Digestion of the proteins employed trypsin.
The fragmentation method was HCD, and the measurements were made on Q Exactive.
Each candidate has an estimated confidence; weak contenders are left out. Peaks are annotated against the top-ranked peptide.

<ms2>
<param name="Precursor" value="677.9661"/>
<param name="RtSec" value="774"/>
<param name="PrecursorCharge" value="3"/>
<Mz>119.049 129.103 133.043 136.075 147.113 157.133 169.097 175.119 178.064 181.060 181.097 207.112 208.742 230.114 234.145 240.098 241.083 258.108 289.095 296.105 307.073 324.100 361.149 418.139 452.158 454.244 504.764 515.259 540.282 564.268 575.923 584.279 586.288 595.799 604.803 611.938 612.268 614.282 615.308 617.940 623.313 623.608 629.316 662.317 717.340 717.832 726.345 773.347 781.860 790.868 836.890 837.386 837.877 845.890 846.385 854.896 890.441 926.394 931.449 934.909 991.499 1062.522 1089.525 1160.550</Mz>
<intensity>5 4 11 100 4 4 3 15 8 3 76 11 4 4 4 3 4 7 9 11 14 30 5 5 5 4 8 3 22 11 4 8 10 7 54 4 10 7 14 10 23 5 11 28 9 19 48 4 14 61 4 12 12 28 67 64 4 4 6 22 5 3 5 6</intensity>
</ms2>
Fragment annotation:
- imm(Y), 136.075
- y14-NH3^2, 846.385
- y14^2, 854.896
- y13^2, 790.868
- y10^2, 604.803
- y12^2, 726.345
- b2, 324.100
- y14-H2O^2, 845.890
- y11^2, 662.317
- y5, 623.313
- y15^2, 934.909
- y9^2, 540.282
- y12-NH3^2, 717.832
- y1, 175.119
- y13-H2O^2, 781.860
- a2, 296.105
- imm(C(cam)), 133.043
- internal C[Carbamidomethyl]Q, 289.095
- y12-H2O^2, 717.340
- y8^2, 504.764
- y10-H2O^2, 595.799
- internal QE, 258.108
- internal C[Carbamidomethyl]QE, 418.139
- y15^3, 623.608
- y8-NH3, 991.499
- b3, 452.158
- internal TQ, 230.114
- y7^2, 454.244
- y15-NH3^2, 926.394
- y7-NH3, 890.441
- y9-NH3, 1062.522
- internal QE-H2O, 240.098
Match: YC[Carbamidomethyl]QEQDEATQRPYTSR
Certainty: 0.99
Other possibilities: none found
Modifications: carbamidomethylation on C2
Elemental formula: C83H126N26O32S
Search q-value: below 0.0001
Precursor neutral mass: 2030.876 Da
Residues the ladder does not order: Q10-R11, P12-S15